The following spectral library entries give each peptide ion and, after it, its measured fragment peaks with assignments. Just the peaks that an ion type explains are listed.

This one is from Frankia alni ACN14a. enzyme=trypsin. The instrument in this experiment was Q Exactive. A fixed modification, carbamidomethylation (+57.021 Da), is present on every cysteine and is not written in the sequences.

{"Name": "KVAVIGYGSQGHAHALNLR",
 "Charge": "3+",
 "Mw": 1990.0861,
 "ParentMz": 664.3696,
 "ms2": [[143.118, 75, "int. VA-CO"], [171.113, 155, "int. VA"], [175.119, 185, "y1"], [200.177, 99, "a2"], [210.160, 109, "b2-H2O"], [228.170, 108, "b2"], [270.180, 103, "int. VAV"], [281.198, 75, "b3-H2O"], [299.209, 97, "b3"], [370.282, 166, "a4"], [398.278, 136, "b4"], [402.248, 116, "y3"], [483.365, 110, "a5"], [494.772, 79, "y9²⁺"], [511.360, 86, "b5"], [515.331, 183, "y4"], [550.297, 80, "y10-NH3²⁺"], [586.367, 339, "y5"], [602.322, 123, "y11²⁺"], [630.832, 295, "y12²⁺"], [712.363, 295, "y13²⁺"], [723.430, 515, "y6"], [731.872, 103, "y14-H2O²⁺"], [732.359, 103, "y14-NH3²⁺"], [740.874, 999, "y14²⁺"], [788.913, 126, "y15-NH3²⁺"], [794.464, 388, "y7"], [797.417, 876, "y15²⁺"], [846.952, 234, "y16²⁺"], [873.966, 95, "y17-NH3²⁺"], [882.468, 584, "y17²⁺"], [931.525, 146, "y8"], [932.001, 150, "y18²⁺"], [988.542, 281, "y9"], [1116.598, 84, "y10"], [1260.656, 196, "y12"], [1480.750, 141, "y14"]]}
Match confidence: very high

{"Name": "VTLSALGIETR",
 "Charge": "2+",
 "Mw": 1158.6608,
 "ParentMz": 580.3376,
 "ms2": [[86.097, 999, "imm L/I"], [173.129, 494, "a2"], [175.119, 222, "y1"], [183.113, 317, "b2-H2O"], [187.144, 273, "int. TL-CO"], [201.124, 523, "b2"], [215.139, 185, "int. TL"], [254.150, 199, "int. LSA-H2O"], [272.161, 88, "int. LSA"], [276.167, 255, "y2"], [296.197, 229, "b3-H2O"], [405.209, 86, "y3"], [454.267, 81, "b5-H2O"], [518.296, 101, "y4"], [575.315, 733, "y5"], [688.399, 511, "y6"], [759.437, 368, "y7"], [846.469, 897, "y8"], [959.551, 535, "y9"], [1060.604, 111, "y10"]]}
Match confidence: very high

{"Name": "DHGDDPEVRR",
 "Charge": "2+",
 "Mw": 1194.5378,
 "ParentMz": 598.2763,
 "ms2": [[175.119, 392, "y1"], [253.094, 445, "b2"], [328.696, 350, "y5²⁺"], [425.142, 327, "b4"], [482.273, 85, "int. PEVR"], [532.250, 103, "y9-NH3²⁺"], [540.165, 501, "b5"], [540.763, 999, "y9²⁺"], [589.266, 68, "prec-H2O²⁺"], [656.383, 775, "y5"]]}
Match confidence: very high

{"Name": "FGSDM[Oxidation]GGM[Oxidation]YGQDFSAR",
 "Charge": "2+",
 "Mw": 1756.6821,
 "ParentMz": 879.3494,
 "ms2": [[158.092, 46, "y1-NH3"], [175.119, 371, "y1"], [177.103, 46, "a2"], [205.098, 218, "b2"], [246.156, 215, "y2"], [262.084, 76, "int. M[Oxidation]GG"], [263.069, 97, "int. DM[Oxidation]"], [292.128, 109, "b3"], [333.189, 419, "y3"], [389.147, 94, "b4-H2O"], [407.154, 143, "b4"], [480.256, 572, "y4"], [490.192, 140, "b5-CH4SO"], [547.211, 51, "b6-CH4SO"], [595.284, 357, "y5"], [650.220, 48, "b7-H2O"], [723.352, 225, "y6"], [751.271, 49, "b8-CH4SO"], [763.344, 50, "y7-NH3"], [780.364, 999, "y7"], [847.349, 134, "prec-CH4SO²⁺"], [926.396, 87, "y8-NH3"], [943.428, 787, "y8"], [1026.464, 218, "y9-CH4SO"], [1083.490, 280, "y10-CH4SO"], [1090.470, 182, "y9"], [1140.508, 599, "y11-CH4SO"], [1147.488, 223, "y10"], [1204.512, 434, "y11"], [1287.548, 183, "y12-CH4SO"]]}
Match confidence: very high